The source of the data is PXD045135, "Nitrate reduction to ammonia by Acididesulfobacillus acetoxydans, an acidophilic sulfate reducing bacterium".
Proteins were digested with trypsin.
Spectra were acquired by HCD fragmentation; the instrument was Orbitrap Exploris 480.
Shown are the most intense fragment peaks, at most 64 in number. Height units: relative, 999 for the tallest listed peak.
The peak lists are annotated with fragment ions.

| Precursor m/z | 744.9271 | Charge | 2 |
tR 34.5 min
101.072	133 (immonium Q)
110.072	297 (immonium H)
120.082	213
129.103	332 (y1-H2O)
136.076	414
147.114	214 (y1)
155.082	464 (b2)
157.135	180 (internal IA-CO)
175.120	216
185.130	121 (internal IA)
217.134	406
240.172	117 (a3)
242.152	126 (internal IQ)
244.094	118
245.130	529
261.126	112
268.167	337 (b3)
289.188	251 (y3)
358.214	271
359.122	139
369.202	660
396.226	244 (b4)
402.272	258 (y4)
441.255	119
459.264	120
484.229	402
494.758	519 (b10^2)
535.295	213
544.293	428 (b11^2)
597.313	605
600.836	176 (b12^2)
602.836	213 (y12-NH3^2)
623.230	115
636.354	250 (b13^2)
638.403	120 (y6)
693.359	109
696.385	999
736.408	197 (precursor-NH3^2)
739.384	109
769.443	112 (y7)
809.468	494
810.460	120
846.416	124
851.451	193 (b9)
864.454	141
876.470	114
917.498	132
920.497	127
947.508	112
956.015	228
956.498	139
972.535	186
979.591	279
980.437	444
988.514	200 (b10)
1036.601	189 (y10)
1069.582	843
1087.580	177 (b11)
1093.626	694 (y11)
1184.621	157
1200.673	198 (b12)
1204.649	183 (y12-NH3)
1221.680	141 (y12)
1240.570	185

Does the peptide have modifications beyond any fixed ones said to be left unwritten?
No modifications to list.

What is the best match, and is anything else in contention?
PGIQGGPLMHVIAAK
Estimated confidence: almost certain